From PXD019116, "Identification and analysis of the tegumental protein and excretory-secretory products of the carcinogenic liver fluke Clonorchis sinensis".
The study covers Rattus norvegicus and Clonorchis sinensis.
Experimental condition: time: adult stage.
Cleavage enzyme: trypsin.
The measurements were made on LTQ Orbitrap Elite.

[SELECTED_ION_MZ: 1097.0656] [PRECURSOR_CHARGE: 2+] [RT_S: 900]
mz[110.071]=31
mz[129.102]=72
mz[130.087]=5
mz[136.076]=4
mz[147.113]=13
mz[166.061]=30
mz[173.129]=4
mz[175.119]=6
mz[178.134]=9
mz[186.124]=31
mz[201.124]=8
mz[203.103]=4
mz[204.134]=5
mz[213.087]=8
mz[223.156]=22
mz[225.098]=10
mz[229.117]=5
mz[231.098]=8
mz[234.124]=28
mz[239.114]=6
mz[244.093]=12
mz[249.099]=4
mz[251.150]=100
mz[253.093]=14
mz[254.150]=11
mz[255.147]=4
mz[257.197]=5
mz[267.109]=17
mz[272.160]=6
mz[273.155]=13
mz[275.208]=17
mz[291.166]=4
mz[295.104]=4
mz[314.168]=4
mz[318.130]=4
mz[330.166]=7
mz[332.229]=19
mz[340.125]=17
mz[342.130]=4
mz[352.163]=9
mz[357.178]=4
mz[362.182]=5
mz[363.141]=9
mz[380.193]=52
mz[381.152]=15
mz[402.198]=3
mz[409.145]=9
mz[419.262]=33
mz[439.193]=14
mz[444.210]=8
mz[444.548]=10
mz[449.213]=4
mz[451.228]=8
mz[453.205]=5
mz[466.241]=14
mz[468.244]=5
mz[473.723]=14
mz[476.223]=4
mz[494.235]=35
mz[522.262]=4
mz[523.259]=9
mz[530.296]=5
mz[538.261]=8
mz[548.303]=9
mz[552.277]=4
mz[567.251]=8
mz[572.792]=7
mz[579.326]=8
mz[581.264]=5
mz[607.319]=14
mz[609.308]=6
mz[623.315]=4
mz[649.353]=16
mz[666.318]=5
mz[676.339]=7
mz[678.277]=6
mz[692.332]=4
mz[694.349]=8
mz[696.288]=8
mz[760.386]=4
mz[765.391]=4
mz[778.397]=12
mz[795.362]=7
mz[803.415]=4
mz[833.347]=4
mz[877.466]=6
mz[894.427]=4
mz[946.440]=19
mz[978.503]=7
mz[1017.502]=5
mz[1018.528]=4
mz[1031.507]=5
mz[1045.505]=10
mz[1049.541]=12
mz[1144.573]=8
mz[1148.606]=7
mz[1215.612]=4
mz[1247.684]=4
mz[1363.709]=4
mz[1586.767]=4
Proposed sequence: LHENLSHDVVATVETESGKK - almost certain
Modifications: none; Calculated monoisotopic mass: 2192.1073 Da; Matched intensity: 78%; Bonds covered: 17 of 19; Taxon: Clonorchis sinensis; Neutral mass: 2192.117 Da; Residues the ladder does not order: L1-H2, H7-D8
Annotated peaks: 110.071 (immonium H), 129.102 (y1-H2O), 130.087 (y1-NH3), 147.113 (y1), 173.129 (internal LS-CO), 186.124 (internal GK), 201.124 (internal LS), 203.103 (internal ET-CO), 213.087 (internal ET-H2O), 223.156 (a2), 225.098 (internal SH), 229.117 (internal VE), 231.098 (internal ET), 239.114 (internal HE-CO), 244.093 (internal EN), 249.099 (internal HE-H2O), 251.150 (b2), 253.093 (internal HD), 254.150 (internal VAT-H2O), 255.147 (internal SGK-H2O), 257.197 (y2-H2O), 267.109 (internal HE), 272.160 (internal VAT), 273.155 (internal SGK), 275.208 (y2), 314.168 (internal DVV), 318.130 (internal TES), 330.166 (internal TVE), 332.229 (y3), 340.125 (internal SHD), 352.163 (internal HDV), 357.178 (internal ENL), 362.182 (b3-H2O), 363.141 (internal HEN-H2O), 380.193 (b3), 381.152 (internal HEN), 402.198 (internal ESGK), 419.262 (y4), 439.193 (internal SHDV), 444.210 (internal ENLS), 451.228 (internal HDVV), 466.241 (a4), 476.223 (b4-H2O), 494.235 (b4), 530.296 (y5-H2O), 548.303 (y5), 572.792 (b10++), 579.326 (a5), 607.319 (b5), 649.353 (y6), 676.339 (b6-H2O), 694.349 (b6), 760.386 (y7-H2O), 778.397 (y7), 877.466 (y8), 946.440 (b8), 978.503 (y9), 1031.507 (y19-H2O++), 1045.505 (b9), 1049.541 (y10), 1144.573 (b10), 1148.606 (y11), 1215.612 (b11), 1247.684 (y12)